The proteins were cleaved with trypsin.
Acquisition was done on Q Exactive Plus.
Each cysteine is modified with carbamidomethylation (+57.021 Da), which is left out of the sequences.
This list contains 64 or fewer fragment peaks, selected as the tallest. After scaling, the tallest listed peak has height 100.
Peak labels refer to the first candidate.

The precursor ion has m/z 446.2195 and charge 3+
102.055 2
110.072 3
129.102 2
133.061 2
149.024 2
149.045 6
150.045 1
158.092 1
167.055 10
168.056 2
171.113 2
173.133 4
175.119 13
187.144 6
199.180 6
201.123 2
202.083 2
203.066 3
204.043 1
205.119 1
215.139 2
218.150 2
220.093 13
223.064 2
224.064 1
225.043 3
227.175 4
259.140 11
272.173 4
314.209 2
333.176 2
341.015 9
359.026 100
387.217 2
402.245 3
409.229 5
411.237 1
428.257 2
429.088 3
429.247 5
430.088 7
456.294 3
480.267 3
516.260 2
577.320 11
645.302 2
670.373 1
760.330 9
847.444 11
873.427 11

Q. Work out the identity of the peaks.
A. y1 at 175.119 | y2 at 272.173 | y3 at 409.229 | y3++ at 205.119 | y4 at 480.267 | y5 at 577.320 | b3 at 387.217 | b4 at 516.260 | b5 at 645.302 | b6 at 760.330 | y1-NH3 at 158.092 | immonium E at 102.055 | immonium H at 110.072

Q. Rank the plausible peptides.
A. RMVEEDPAHPR [secure, 99%]

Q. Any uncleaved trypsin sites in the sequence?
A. 1 missed: after R1.